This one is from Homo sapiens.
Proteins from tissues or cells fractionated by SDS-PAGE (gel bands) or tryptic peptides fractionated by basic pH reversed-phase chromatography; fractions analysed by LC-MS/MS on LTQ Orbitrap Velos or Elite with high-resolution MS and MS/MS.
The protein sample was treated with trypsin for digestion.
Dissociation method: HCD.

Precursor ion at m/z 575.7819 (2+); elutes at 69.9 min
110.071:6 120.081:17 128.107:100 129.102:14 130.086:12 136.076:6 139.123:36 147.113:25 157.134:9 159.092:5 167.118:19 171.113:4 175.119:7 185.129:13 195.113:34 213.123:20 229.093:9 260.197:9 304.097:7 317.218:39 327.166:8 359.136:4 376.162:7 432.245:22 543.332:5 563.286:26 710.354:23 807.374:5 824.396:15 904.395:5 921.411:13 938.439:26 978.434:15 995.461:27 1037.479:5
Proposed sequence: (+42.01)-IGNNFMDGLK
Confidence: confident
Other contenders: nothing close
Formula: C50H79N13O16S
Calculated mass: 1149.5488 Da
Error: +0.3 ppm
Source protein: Calponin-1 (CNN1, P51911)
Organism: Homo sapiens
Precursor neutral mass: 1149.549 Da
Residues the ladder does not order: none
Assignments: 120.081 [imm F]; 128.107 [a1]; 129.102 [y1-H2O]; 130.086 [y1-NH3]; 147.113 [y1]; 171.113 [internal GL]; 185.129 [a2]; 195.113 [b2-H2O]; 213.123 [b2]; 229.093 [internal NN]; 260.197 [y2]; 304.097 [internal MDG]; 317.218 [y3]; 327.166 [b3]; 376.162 [internal NNF]; 432.245 [y4]; 563.286 [y5]; 710.354 [y6]; 807.374 [y7-NH3]; 824.396 [y7]; 921.411 [y8-NH3]; 938.439 [y8]; 978.434 [y9-NH3]; 995.461 [y9]